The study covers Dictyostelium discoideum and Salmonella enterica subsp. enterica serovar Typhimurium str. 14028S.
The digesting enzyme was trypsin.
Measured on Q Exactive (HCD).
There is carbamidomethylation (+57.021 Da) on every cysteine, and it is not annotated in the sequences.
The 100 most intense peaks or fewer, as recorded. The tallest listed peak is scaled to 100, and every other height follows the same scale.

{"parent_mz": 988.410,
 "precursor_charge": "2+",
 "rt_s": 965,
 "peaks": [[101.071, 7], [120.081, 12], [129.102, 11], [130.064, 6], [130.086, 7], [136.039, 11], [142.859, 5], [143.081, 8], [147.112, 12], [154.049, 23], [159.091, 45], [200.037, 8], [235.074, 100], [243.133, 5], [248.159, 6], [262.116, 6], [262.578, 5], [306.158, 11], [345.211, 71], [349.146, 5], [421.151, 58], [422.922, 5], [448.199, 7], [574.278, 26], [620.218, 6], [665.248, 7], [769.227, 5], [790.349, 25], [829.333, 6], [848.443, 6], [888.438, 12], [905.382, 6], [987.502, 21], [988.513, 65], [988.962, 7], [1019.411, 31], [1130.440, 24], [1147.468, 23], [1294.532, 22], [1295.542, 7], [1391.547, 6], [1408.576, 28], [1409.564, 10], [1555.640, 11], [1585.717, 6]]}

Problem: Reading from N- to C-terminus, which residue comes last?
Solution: K = lysine.

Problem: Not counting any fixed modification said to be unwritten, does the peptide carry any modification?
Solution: Yes, the peptide has oxidation on M2.

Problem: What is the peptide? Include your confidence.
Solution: SM(ox)WFNFQNDTDNDPTK (near certain)

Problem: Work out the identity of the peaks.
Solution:
- 101.071: Imm-Q
- 120.081: Imm-F
- 129.102: y_1-H2O
- 130.086: y_1-NH3
- 147.112: y_1
- 159.091: Imm-W
- 235.074: b_2
- 248.159: y_2
- 262.116: FN internal
- 345.211: y_3
- 421.151: b_3
- 574.278: y_5
- 665.248: b_5-NH3
- 790.349: y_7
- 829.333: b_6
- 905.382: y_8
- 1019.411: y_9
- 1130.440: y_10-NH3
- 1147.468: y_10
- 1294.532: y_11
- 1295.542: y_11 isotope
- 1391.547: y_12-NH3
- 1408.576: y_12
- 1555.640: y_13